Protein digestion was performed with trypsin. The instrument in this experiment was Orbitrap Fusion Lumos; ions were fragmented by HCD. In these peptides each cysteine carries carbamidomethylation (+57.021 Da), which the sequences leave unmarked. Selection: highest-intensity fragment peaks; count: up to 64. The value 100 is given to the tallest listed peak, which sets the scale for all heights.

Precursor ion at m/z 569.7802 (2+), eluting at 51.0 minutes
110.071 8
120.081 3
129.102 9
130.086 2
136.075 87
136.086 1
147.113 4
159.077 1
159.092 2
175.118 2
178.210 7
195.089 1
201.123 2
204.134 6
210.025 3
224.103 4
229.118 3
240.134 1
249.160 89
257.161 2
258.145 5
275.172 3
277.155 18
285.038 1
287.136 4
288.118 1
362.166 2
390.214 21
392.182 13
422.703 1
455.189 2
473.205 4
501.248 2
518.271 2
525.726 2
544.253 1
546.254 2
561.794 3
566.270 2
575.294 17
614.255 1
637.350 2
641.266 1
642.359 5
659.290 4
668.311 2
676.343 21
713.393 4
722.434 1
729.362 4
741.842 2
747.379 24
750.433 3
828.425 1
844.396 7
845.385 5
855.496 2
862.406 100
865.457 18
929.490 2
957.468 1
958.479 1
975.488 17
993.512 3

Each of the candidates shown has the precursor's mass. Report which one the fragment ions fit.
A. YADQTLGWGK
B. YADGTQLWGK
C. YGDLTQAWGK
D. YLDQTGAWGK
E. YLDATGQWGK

Answer: E
How many b and y ions does each candidate match? 4 for A, 4 for B, 4 for C, 9 for D and 11 for E.

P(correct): 99%
Peaks accounted for: y8 at 862.406; a2 at 249.160; imm Y at 136.075; y7 at 747.379; y6 at 676.343; y3 at 390.214; b2 at 277.155; y5 at 575.294; y9 at 975.488; b3 at 392.182; y1-H2O at 129.102; y8-H2O at 844.396; y2 at 204.134; y8-NH3 at 845.385; y1 at 147.113; int TGQ at 287.136; y7-H2O at 729.362; int LD at 229.118; y4 at 518.271; int LD-CO at 201.123; y4-NH3 at 501.248; imm W at 159.092; y1-NH3 at 130.086; b5-H2O at 546.254; int TG at 159.077; int DAT at 288.118; y8-H2O 2+ at 422.703